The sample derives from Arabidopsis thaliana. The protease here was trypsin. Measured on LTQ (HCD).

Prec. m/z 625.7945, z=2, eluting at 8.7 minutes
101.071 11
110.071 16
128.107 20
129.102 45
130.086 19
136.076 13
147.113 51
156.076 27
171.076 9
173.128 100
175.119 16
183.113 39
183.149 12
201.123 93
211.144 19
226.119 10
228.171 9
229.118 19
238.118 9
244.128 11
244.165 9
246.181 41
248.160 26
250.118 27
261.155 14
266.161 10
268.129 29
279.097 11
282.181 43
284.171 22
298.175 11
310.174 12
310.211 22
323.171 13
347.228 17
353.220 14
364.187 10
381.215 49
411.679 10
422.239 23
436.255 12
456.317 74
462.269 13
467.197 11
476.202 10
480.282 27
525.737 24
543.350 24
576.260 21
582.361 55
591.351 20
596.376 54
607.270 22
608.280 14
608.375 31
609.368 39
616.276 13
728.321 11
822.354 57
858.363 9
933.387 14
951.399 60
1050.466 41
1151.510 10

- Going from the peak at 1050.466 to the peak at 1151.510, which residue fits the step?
  The gap comes to 101.044. The residue that fits is threonine (T), residue mass 101.048.

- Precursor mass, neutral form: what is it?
  Neutral mass = 2 × (m/z − 1.00728) = 1249.574 Da.

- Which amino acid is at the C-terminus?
  K (lysine).

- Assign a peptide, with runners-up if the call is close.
  VTVESQC(cam)YHK 99%

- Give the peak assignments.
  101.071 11 imm Q
110.071 16 imm H
128.107 20 ?
129.102 45 y(1)-18
130.086 19 y(1)-17
136.076 13 imm Y
147.113 51 y(1)
156.076 27 ?
171.076 9 ?
173.128 100 a(2)
175.119 16 ?
183.113 39 b(2)-18
183.149 12 ?
201.123 93 b(2)
211.144 19 ?
226.119 10 ?
228.171 9 ?
229.118 19 VE internal
238.118 9 ?
244.128 11 ?
244.165 9 ?
246.181 41 ?
248.160 26 ?
250.118 27 ?
261.155 14 ?
266.161 10 y(2)-18
268.129 29 ?
279.097 11 ?
282.181 43 b(3)-18
284.171 22 y(2)
298.175 11 ?
310.174 12 ?
310.211 22 ?
323.171 13 ?
347.228 17 ?
353.220 14 ?
364.187 10 ?
381.215 49 ?
411.679 10 y(6)(2+)
422.239 23 ?
436.255 12 ?
456.317 74 ?
462.269 13 ?
467.197 11 y(7)-18(2+)
476.202 10 y(7)(2+)
480.282 27 ?
525.737 24 y(8)(2+)
543.350 24 ?
576.260 21 y(9)(2+)
582.361 55 ?
591.351 20 ?
596.376 54 ?
607.270 22 y(4)
608.280 14 ?
608.375 31 ?
609.368 39 ?
616.276 13 ?
728.321 11 ?
822.354 57 y(6)
858.363 9 ?
933.387 14 y(7)-18
951.399 60 y(7)
1050.466 41 y(8)
1151.510 10 y(9)

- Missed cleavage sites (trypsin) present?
  Zero.

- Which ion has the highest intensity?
  For m/z 173.128, the assignment is a(2): the first 2 residues (VT), charge 1+, minus CO.

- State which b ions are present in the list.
  b2.

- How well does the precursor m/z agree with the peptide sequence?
  Calculated m/z: 625.7953; error: -1.3 ppm.